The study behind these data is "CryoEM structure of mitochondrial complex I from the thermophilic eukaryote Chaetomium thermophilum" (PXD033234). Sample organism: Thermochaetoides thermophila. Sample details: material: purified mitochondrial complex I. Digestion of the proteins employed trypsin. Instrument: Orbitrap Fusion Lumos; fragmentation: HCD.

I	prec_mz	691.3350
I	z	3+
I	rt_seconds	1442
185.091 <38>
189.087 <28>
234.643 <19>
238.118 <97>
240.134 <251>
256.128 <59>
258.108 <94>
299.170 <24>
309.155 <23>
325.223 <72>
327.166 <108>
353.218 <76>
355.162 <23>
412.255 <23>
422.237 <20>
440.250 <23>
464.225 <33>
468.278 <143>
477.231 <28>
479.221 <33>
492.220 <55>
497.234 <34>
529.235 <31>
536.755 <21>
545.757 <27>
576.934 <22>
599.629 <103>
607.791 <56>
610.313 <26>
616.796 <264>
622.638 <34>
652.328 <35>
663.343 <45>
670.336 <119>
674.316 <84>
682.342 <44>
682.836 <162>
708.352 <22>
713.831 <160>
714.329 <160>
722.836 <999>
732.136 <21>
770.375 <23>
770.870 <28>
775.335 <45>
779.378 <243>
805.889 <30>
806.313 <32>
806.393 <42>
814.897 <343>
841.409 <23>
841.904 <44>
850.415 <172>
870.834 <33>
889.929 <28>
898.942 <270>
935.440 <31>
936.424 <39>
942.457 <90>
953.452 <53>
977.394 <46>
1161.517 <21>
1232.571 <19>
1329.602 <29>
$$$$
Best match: TSSPAALPDAAHPADSDHRR
P(correct): 0.99
Chemical formula: C85H134N30O31 | Theoretical neutral mass: 2070.9831 Da | Precursor mass error: +0.0 ppm | Intensity explained: 85% | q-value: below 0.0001 | Measured neutral mass: 2070.983 Da
Explained peaks: internal-SP = 185.091, b2 = 189.087, y3++ = 234.643, internal-SPA-H2O = 238.118, internal-PAA = 240.134, internal-SPA = 256.128, b3-H2O = 258.108, internal-SPAA = 327.166, internal-PAAL = 353.218, b4-H2O = 355.162, y3 = 468.278, y8++ = 477.231, internal-PDAAH = 492.220, b6-H2O = 497.234, y9-H2O++ = 536.755, y9++ = 545.757, y17+++ = 599.629, y11-H2O++ = 607.791, b7-H2O = 610.313, y11++ = 616.796, y5-H2O = 652.328, y5 = 670.336, y12++ = 674.316, y13-H2O++ = 713.831, y13-NH3++ = 714.329, y13++ = 722.836, y14-H2O++ = 770.375, y14-NH3++ = 770.870, y14++ = 779.378, y15-H2O++ = 805.889, y15-H2O++ M+1 = 806.393, y15++ = 814.897, y16-H2O++ = 841.409, y16-NH3++ = 841.904, y16++ = 850.415, y17-H2O++ = 889.929, y17++ = 898.942, y8-H2O = 935.440, y8-NH3 = 936.424, y18++ = 942.457, y8 = 953.452, y12-H2O = 1329.602